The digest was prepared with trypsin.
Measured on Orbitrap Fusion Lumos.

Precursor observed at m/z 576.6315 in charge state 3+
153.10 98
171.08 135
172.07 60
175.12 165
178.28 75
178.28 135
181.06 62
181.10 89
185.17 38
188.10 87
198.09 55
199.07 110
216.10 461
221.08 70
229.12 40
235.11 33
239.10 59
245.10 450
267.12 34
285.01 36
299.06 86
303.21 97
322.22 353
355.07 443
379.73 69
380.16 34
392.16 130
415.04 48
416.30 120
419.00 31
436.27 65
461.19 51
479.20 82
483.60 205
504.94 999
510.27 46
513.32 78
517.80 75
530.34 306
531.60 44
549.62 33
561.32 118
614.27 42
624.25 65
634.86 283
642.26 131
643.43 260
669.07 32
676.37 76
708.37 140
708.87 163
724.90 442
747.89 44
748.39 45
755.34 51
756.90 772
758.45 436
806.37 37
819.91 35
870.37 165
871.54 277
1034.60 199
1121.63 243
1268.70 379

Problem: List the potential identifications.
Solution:
  TNPM[+15.9949]FSYLDLNIKR - confident

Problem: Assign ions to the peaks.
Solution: 175.12 (y1+) | 188.10 (a2+) | 198.09 (b2-H2O+) | 199.07 (b2-NH3+) | 216.10 (b2+) | 229.12 (int LD) | 235.11 (int FS) | 245.10 (int PM[+15.9949]) | 303.21 (y2+) | 322.22 (y5++) | 379.73 (y6++) | 392.16 (int PM[+15.9949]F) | 416.30 (y3+) | 436.27 (y7++) | 479.20 (int PM[+15.9949]FS) | 504.94 (y12+++) | 513.32 (y4-NH3+) | 517.80 (y8++) | 530.34 (y4+) | 561.32 (y9++) | 634.86 (y10++) | 642.26 (int PM[+15.9949]FSY) | 643.43 (y5+) | 676.37 (y11-CH4SO++) | 708.37 (y11++) | 708.87 (y11++ iso1) | 724.90 (y12-CH4SO++) | 747.89 (y12-H2O++) | 748.39 (y12-NH3++) | 755.34 (int PM[+15.9949]FSYL) | 756.90 (y12++) | 758.45 (y6+) | 871.54 (y7+) | 1034.60 (y8+) | 1121.63 (y9+) | 1268.70 (y10+)